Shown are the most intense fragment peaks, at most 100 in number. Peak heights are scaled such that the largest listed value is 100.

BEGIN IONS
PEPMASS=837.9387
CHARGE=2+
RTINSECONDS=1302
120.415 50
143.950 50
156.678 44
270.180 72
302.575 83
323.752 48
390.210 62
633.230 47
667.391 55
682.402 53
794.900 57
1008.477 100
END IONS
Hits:
  AVVFIHPTHPADTNR 0.60
Annotated peaks: 390.210 -> y3; 1008.477 -> y9; 270.180 -> b3; 667.391 -> b6

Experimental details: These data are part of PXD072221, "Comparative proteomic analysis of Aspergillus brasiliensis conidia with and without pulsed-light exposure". Species sampled: Aspergillus brasiliensis CBS 101740. Recorded for this sample: strain: CBS 101740; material: conidia; treatment: pulsed light; dose: 1.24 J/cm2. Proteins were subjected to digestion with trypsin. Tandem mass spectra were obtained on Q Exactive HF.